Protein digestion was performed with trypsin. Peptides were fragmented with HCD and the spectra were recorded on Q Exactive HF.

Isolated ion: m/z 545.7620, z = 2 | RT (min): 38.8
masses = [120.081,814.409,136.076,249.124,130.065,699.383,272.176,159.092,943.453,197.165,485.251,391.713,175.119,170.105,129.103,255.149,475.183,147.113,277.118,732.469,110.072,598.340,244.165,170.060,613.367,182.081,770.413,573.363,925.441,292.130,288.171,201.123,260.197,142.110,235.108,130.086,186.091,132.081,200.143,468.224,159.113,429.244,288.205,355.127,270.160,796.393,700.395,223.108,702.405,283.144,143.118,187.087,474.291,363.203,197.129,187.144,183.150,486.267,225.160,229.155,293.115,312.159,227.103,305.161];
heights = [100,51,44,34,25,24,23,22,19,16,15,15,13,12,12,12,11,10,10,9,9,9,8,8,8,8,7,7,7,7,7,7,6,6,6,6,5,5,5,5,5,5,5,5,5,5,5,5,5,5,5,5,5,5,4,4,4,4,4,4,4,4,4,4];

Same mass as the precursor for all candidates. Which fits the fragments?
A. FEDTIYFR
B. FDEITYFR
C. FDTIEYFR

Option: A; peptide: FEDTIYFR. In terms of matched b and y ions, the counts are 7 for A, 4 for B and 3 for C.

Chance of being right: 99%
Assignments: imm F 120.081 | imm Y 136.076 | y_1 175.119 | a_2 249.124 | b_2 277.118 | y_2-NH3 305.161 | y_3-NH3 468.224 | b_4-H2O 475.183 | y_3 485.251 | y_4 598.340 | y_5 699.383 | y_6-H2O 796.393 | y_6 814.409 | y_7-H2O 925.441 | y_7 943.453